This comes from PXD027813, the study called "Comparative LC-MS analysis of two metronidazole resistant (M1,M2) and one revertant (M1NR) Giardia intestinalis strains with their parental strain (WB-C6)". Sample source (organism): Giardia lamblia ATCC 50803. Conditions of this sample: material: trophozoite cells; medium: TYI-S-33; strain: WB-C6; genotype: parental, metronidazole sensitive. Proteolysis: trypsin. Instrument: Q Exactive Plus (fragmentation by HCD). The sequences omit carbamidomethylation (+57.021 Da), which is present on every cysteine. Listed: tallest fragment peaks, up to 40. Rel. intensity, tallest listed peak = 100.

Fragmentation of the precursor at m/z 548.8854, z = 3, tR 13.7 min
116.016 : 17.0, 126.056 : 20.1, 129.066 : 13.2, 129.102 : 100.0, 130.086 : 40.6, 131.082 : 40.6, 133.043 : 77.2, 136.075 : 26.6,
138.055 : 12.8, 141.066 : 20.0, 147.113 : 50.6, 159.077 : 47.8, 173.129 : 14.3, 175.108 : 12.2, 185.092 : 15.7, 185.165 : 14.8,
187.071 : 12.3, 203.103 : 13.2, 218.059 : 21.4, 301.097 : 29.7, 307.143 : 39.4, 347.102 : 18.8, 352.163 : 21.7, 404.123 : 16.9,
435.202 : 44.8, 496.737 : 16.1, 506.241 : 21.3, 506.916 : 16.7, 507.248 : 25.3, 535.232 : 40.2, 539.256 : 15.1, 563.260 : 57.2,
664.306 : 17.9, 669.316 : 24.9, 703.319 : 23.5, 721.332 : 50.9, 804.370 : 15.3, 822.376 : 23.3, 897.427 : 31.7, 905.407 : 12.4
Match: GTCGEGCTTGTGAGACK (0.99)
Modifications: only the fixed ones | Formula: C60H101N21O27S3 | Intensity explained: 76% | Bond coverage: 9 of 16 | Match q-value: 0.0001 | Order not fixed by the main ion series: G1-T2, C3-T8, G14-A15
Marked peaks: internal GA 129.066; y1-H2O 129.102; y1-NH3 130.086; a2 131.082; immonium C(cam) 133.043; b2-H2O 141.066; y1 147.113; b2 159.077; internal TT-CO 175.108; internal TT-H2O 185.092; internal GE 187.071; internal TT 203.103; internal CG 218.059; b3-H2O 301.097; y2 307.143; internal CGE 347.102; y8-H2O(2+) 352.163; internal CGEG 404.123; y4 435.202; y5 506.241; y6 563.260; y7 664.306; y8-H2O 703.319; y8 721.332; y9-H2O 804.370; y9 822.376; y10-H2O 905.407